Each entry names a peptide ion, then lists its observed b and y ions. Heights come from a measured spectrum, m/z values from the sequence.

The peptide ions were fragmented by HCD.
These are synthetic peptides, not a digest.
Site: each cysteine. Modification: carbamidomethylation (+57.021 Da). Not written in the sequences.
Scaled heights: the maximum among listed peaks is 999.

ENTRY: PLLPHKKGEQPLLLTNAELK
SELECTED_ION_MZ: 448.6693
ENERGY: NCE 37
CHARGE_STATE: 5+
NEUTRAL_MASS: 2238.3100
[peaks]
147.113  302 "y1"
211.144  999 "b2"
260.197  366 "y2"
279.674  30 "b5++"
324.228  293 "b3"
376.889  85 "b10+++"
389.239  105 "y3"
409.240  495 "b11+++"
421.281  40 "b4"
446.935  132 "b12+++"
460.277  200 "y4"
564.830  302 "b10++"
574.320  253 "y5"
613.356  34 "b11++"
669.898  101 "b12++"
675.367  178 "y6"
726.440  33 "b13++"
1128.652  117 "b10"

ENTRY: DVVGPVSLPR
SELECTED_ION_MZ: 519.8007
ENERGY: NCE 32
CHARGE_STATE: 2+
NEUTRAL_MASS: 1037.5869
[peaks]
175.119  23 "y1"
215.103  511 "b2"
272.172  64 "y2"
286.182  5 "y5++"
314.171  61 "b3"
334.708  388 "y6++"
363.219  76 "y7++"
371.193  30 "b4"
385.256  46 "y3"
412.753  22 "y8++"
468.245  4 "b5"
472.288  301 "y4"
571.356  103 "y5"
668.409  420 "y6"
725.430  999 "y7"
824.499  373 "y8"

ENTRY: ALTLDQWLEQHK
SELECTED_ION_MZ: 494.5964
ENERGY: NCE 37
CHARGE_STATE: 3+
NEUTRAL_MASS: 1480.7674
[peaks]
147.113  232 "y1"
185.128  634 "b2"
284.172  886 "y2"
286.176  104 "b3"
327.682  64 "y5++"
412.230  289 "y3"
420.722  51 "y6++"
484.751  38 "y7++"
541.273  894 "y4"
542.265  301 "y8++"
598.807  62 "y9++"
649.330  76 "y10++"
654.357  999 "y5"
668.338  17 "b11++"
840.436  707 "y6"
968.495  102 "y7"
1083.522  472 "y8"
1196.606  36 "y9"

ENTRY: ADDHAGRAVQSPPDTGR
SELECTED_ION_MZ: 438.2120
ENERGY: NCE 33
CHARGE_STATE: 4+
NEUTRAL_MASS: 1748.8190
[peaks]
175.119  119 "y1"
187.071  32 "b2"
232.140  67 "y2"
273.138  86 "y5++"
298.479  4 "b9+++"
302.098  5 "b3"
321.664  183 "y6++"
333.188  720 "y3"
341.165  7 "b10+++"
362.162  112 "b7++"
370.176  17 "b11+++"
395.211  44 "y11+++"
397.681  215 "b8++"
439.157  80 "b4"
447.215  261 "b9++"
448.215  367 "y4"
510.194  36 "b5"
511.244  685 "b10++"
545.268  999 "y5"
554.760  364 "b11++"
723.317  19 "b7"
729.353  7 "y7"
794.354  46 "b8"
893.422  123 "b9"
1021.481  26 "b10"
1108.513  5 "b11"

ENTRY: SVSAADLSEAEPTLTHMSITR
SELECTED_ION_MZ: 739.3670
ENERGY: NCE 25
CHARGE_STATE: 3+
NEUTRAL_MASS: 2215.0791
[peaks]
175.119  22 "y1"
187.108  267 "b2"
274.140  86 "b3"
276.167  13 "y2"
345.177  30 "b4"
416.214  63 "b5"
531.241  73 "b6"
578.811  285 "y10++"
607.323  56 "y5"
643.332  97 "y11++"
644.325  26 "b7"
678.851  233 "y12++"
731.357  22 "b8"
743.372  229 "y13++"
744.382  63 "y6"
786.888  744 "y14++"
843.430  347 "y15++"
845.430  57 "y7"
900.943  631 "y16++"
936.462  467 "y17++"
958.514  22 "y8"
971.981  219 "y18++"
1015.497  999 "y19++"
1156.614  309 "y10"
1285.657  68 "y11"
1356.694  57 "y12"

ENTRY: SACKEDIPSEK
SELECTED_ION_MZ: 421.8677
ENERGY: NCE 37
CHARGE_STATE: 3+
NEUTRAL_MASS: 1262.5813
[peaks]
147.113  353 "y1"
159.076  225 "b2"
230.624  259 "y4++"
276.155  241 "y2"
288.626  4 "b5++"
319.107  119 "b3"
346.139  18 "b6++"
363.187  614 "y3"
447.202  32 "b4"
460.240  999 "y4"
473.248  20 "y8++"
553.263  15 "y9++"
573.324  70 "y5"
576.245  101 "b5"
688.351  30 "y6"
691.272  376 "b6"
804.356  8 "b7"
817.394  54 "y7"
945.489  12 "y8"

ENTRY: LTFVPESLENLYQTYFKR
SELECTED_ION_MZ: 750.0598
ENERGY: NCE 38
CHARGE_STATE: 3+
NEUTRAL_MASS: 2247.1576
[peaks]
175.119  619 "y1"
215.139  520 "b2"
303.214  149 "y2"
362.207  186 "b3"
450.282  250 "y3"
461.276  26 "b4"
613.346  248 "y4"
616.825  27 "y9++"
681.346  21 "y10++"
714.393  440 "y5"
781.404  120 "y12++"
842.452  660 "y6"
845.925  36 "y13++"
894.452  413 "y14++"
1005.515  999 "y7"
1016.530  28 "b9"
1118.599  392 "y8"
1232.642  641 "y9"
1361.685  469 "y10"
1474.769  119 "y11"
1561.801  201 "y12"
1690.844  32 "y13"
1787.896  21 "y14"

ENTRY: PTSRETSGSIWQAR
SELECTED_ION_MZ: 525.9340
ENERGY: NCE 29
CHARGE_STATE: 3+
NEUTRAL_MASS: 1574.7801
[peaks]
175.119  113 "y1"
199.108  85 "b2"
246.156  94 "y2"
280.651  147 "y4++"
286.140  20 "b3"
286.145  20 "b5++"
336.669  44 "b6++"
337.193  72 "y5++"
374.215  285 "y3"
380.185  49 "b7++"
408.696  46 "b8++"
452.212  268 "b9++"
508.754  87 "b10++"
560.294  999 "y4"
645.831  28 "y11++"
672.331  69 "b6"
673.378  128 "y5"
689.347  408 "y12++"
739.871  805 "y13++"
759.363  49 "b7"
760.410  88 "y6"
816.385  94 "b8"
817.432  101 "y7"
903.417  298 "b9"
1016.501  137 "b10"

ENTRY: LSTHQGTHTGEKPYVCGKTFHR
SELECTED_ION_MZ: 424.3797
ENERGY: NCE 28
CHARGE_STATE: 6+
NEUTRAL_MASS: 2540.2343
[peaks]
156.593  62 "y2++"
175.119  639 "y1"
201.123  115 "b2"
230.127  160 "y3++"
280.651  335 "y4++"
302.485  66 "y7+++"
312.178  513 "y2"
373.209  139 "y6++"
422.213  670 "y10+++"
453.224  671 "y7++"
459.246  726 "y3"
502.758  502 "y8++"
513.251  105 "b14+++"
526.933  364 "y13+++"
560.294  881 "y4"
560.616  705 "y14+++"
584.290  509 "y9++"
606.302  200 "y15+++"
624.310  98 "b6"
632.816  999 "y10++"
658.992  114 "y17+++"
696.864  107 "y11++"
745.410  219 "y6"
905.441  169 "y7"

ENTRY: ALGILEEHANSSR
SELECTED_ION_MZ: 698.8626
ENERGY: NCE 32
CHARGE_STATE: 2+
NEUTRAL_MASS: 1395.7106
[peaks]
175.119  55 "y1"
185.128  197 "b2"
242.150  557 "b3"
262.151  30 "y2"
336.165  66 "y6++"
349.183  61 "y3"
355.234  234 "b4"
400.686  48 "y7++"
463.226  139 "y4"
465.207  69 "y8++"
468.318  32 "b5"
521.749  353 "y9++"
534.263  268 "y5"
578.291  85 "y10++"
597.361  21 "b6"
606.802  406 "y11++"
663.344  118 "y12++"
671.322  499 "y6"
726.403  14 "b7"
800.365  467 "y7"
863.462  40 "b8"
929.407  789 "y8"
934.499  25 "b9"
1042.491  999 "y9"
1048.542  15 "b10"
1155.575  60 "y10"
1212.597  347 "y11"
1222.606  6 "b12"
1325.681  11 "y12"

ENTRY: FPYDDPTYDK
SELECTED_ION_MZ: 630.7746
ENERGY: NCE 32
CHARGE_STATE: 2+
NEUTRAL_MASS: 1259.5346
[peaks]
147.113  132 "y1"
245.128  187 "b2"
262.140  174 "y2"
408.192  29 "b3"
425.203  146 "y3"
508.714  14 "y8++"
523.219  49 "b4"
526.251  47 "y4"
557.240  939 "y9++"
623.304  999 "y5"
638.246  137 "b5"
738.330  201 "y6"
836.346  31 "b7"
853.357  471 "y7"
999.409  14 "b8"
1016.421  677 "y8"
1113.474  177 "y9"